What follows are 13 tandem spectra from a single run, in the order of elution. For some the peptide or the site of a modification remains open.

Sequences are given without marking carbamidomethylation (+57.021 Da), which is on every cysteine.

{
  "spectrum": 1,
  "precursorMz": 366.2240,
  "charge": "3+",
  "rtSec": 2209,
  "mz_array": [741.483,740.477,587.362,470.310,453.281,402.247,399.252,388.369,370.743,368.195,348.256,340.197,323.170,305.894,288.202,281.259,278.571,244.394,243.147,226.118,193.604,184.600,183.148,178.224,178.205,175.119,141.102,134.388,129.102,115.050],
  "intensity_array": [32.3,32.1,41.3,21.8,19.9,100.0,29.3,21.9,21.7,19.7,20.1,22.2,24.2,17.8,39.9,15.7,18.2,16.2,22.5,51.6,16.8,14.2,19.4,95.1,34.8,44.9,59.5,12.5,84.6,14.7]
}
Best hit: KNPLK[+114.0429]NLR (almost certain)
Intensity explained: 33%
Bonds covered: 6 of 7
Neutral mass: 1095.650 Da
Interpreted peaks: 175.119 is y1 | 226.118 is b2-NH3 | 243.147 is b2 | 288.202 is y2 | 323.170 is b3-NH3 | 340.197 is b3 | 402.247 is y3 | 453.281 is b4

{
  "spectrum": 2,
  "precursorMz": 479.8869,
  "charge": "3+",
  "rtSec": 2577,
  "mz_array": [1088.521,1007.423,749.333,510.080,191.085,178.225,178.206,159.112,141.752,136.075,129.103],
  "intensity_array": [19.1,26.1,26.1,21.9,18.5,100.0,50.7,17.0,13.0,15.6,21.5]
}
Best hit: MSVIEEGDCK[+114.0429]R (about even)
Neutral mass: 1436.639 Da
Interpreted peaks: 191.085 is a2 | 749.333 is y5 | 1007.423 is y7

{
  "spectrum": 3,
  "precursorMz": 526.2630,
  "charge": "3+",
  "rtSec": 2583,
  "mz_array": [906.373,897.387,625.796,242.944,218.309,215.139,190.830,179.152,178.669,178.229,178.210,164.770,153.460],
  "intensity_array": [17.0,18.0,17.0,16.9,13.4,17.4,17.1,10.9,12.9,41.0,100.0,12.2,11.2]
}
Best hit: TLITK[+114.0429]GCQAEADR (about even)
Neutral mass: 1575.767 Da
Interpreted peaks: 215.139 is b2 | 906.373 is y8

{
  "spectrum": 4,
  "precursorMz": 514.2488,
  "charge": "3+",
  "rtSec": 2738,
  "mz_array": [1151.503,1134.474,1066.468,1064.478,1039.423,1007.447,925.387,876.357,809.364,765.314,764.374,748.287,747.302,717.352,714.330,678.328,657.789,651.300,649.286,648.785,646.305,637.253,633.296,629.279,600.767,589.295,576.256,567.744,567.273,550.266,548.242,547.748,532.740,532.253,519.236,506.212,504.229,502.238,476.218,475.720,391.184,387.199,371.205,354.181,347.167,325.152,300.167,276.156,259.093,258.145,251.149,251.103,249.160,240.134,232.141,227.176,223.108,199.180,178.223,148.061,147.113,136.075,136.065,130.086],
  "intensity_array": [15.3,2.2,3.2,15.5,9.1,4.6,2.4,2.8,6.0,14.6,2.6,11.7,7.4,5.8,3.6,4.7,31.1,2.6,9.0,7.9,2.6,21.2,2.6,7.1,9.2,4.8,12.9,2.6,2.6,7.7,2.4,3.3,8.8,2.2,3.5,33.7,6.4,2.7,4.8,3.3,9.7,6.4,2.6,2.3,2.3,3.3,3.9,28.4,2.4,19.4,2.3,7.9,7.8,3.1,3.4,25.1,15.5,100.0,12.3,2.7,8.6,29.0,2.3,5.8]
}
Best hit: K[+114.0429]SFNDDAM[+15.9949]LIEK (highly likely)
Intensity explained: 17%
Bonds covered: 5 of 11
Neutral mass: 1539.725 Da
Interpreted peaks: 130.086 is y1-NH3 | 147.113 is y1 | 258.145 is y2-H2O | 276.156 is y2 | 475.720 is y8++ | 532.740 is y9++ | 567.744 is b9-H2O++ | 633.296 is b10++ | 1039.423 is b8 | 1064.478 is y9 | 1134.474 is b9-H2O

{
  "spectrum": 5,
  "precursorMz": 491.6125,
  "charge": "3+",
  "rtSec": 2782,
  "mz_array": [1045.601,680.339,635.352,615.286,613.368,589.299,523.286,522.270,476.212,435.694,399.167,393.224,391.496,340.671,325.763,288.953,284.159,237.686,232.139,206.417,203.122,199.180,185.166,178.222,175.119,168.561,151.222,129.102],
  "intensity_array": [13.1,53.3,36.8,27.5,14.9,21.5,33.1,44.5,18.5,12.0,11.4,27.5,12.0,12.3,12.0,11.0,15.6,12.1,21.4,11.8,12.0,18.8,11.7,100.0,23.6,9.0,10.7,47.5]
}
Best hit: VKAEPAK[+114.0429]IEAFR (highly likely)
Intensity explained: 20%
Bonds covered: 4 of 11
Neutral mass: 1471.816 Da
Interpreted peaks: 175.119 is y1 | 393.224 is y3 | 522.270 is y4 | 635.352 is y5

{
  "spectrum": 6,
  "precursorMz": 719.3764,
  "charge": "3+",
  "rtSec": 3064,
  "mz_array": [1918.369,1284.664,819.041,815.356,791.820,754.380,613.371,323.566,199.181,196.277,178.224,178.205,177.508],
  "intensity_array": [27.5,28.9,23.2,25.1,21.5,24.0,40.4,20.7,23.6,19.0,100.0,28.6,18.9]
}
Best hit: LLQTTNNSPMNSK[+114.0429]PQQIK (about even)
Neutral mass: 2155.107 Da
Interpreted peaks: 199.181 is a2 | 613.371 is y5 | 1284.664 is y10

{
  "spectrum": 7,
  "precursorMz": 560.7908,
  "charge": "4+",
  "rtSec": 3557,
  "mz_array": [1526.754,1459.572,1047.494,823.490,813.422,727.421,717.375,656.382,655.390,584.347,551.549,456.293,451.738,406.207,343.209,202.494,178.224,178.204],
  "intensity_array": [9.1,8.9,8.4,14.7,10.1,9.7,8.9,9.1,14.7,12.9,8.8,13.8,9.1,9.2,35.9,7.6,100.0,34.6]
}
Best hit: APK[+114.0429]SVTDYAQQNPAAQIPAR (highly likely)
Intensity explained: 34%
Bonds covered: 7 of 19
Neutral mass: 2239.134 Da
Interpreted peaks: 343.209 is y3 | 456.293 is y4 | 584.347 is y5 | 655.390 is y6 | 813.422 is b7 | 823.490 is y8 | 1047.494 is b9

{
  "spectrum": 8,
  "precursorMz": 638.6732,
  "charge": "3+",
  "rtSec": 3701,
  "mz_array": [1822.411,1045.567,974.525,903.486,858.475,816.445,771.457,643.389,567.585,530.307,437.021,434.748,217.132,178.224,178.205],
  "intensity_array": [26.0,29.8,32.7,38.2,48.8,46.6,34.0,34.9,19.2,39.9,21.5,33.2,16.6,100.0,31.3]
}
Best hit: IDNETQK[+114.0429]ISQLAAVNR (highly likely)
Intensity explained: 29%
Bonds covered: 4 of 15
Neutral mass: 1912.998 Da
Interpreted peaks: 530.307 is y5 | 643.389 is y6 | 771.457 is y7 | 858.475 is y8

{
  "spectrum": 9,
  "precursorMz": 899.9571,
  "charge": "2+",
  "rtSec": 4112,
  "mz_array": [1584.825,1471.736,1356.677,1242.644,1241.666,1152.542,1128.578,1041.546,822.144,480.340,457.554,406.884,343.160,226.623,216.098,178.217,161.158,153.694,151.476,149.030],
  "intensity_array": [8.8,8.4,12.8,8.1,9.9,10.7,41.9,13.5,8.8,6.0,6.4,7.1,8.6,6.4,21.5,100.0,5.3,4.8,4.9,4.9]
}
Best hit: SQLNDISSFK[+114.0429]NIYR (highly likely)
Intensity explained: 36%
Bonds covered: 5 of 13
Neutral mass: 1797.900 Da
Interpreted peaks: 216.098 is b2 | 343.160 is LND internal | 1041.546 is y7 | 1128.578 is y8 | 1241.666 is y9 | 1356.677 is y10

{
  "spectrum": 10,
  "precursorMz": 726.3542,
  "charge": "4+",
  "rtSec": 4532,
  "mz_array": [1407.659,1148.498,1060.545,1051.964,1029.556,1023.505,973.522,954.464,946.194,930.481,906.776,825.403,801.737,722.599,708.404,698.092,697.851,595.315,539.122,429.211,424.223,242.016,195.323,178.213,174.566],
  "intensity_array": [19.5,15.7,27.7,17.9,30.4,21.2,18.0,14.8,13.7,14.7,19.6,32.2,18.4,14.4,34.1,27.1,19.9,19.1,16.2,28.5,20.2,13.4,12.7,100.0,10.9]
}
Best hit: DAK[+114.0429]ACVVHGSDLKDMTSEQLDDILK (highly likely)
Intensity explained: 27%
Bonds covered: 6 of 24
Neutral mass: 2901.388 Da
Interpreted peaks: 429.211 is b3 | 801.737 is y21+++ | 825.403 is y22+++ | 954.464 is y17++ | 973.522 is y8 | 1060.545 is y9 | 1407.659 is y12

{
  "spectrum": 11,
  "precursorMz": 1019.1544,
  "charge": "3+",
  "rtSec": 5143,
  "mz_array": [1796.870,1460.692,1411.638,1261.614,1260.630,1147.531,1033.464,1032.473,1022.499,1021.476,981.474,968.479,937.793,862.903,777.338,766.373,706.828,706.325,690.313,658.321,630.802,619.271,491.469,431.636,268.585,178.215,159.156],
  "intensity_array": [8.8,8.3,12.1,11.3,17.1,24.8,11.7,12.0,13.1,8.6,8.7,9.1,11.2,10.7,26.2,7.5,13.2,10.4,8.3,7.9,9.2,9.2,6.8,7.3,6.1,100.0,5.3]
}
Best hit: EDVRPEEIADQELAEALQK[+114.0429]SAEDAER (highly likely)
Intensity explained: 49%
Bonds covered: 10 of 25
Neutral mass: 3054.441 Da
Interpreted peaks: 619.271 is y5 | 630.802 is y10++ | 690.313 is y6 | 706.325 is b12++ | 706.828 is b12++ isotope | 766.373 is y13++ | 777.338 is y7 | 862.903 is b15++ | 968.479 is b8 | 1021.476 is b9-H2O | 1022.499 is b9-NH3 | 1147.531 is y9 | 1260.630 is y10 | 1411.638 is b12 | 1460.692 is y12

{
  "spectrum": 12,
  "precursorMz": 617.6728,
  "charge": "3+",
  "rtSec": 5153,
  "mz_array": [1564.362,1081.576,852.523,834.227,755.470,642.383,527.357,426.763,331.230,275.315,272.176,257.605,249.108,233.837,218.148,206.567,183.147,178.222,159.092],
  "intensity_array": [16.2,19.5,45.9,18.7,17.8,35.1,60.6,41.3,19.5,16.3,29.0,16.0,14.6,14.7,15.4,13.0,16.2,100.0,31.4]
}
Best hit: WLDLK[+114.0429]DNPLDPVLAK (almost certain)
Intensity explained: 58%
Bonds covered: 7 of 14
Neutral mass: 1849.997 Da
Interpreted peaks: 159.092 is imm W | 218.148 is y2 | 272.176 is a2 | 331.230 is y3 | 426.763 is y8++ | 527.357 is y5 | 642.383 is y6 | 755.470 is y7 | 852.523 is y8 | 1081.576 is y10

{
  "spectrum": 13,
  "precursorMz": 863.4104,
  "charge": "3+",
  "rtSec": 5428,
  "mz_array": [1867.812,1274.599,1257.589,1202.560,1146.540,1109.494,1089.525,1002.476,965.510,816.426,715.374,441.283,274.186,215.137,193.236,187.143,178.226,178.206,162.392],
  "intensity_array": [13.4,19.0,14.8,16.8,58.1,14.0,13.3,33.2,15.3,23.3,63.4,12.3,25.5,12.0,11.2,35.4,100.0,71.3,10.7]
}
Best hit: TLFGK[+114.0429]MMDYLQGSGETPQTDVR (highly likely)
Intensity explained: 53%
Bonds covered: 8 of 21
Neutral mass: 2587.209 Da
Interpreted peaks: 187.143 is a2 | 215.137 is b2 | 274.186 is y2 | 715.374 is y6 | 816.426 is y7 | 1002.476 is y9 | 1089.525 is y10 | 1146.540 is y11 | 1257.589 is y12-NH3 | 1274.599 is y12

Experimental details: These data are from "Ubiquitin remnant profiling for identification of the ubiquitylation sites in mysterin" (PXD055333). The origin of the sample is Homo sapiens. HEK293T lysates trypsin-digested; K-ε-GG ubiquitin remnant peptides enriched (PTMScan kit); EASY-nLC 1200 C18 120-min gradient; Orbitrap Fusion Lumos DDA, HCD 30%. Recorded for this sample: strain: HEK293T; material: cells; extract: K-ε-GG ubiquitin remnant peptide enrichment. Digested with trypsin. Acquired on Orbitrap Fusion Lumos with HCD.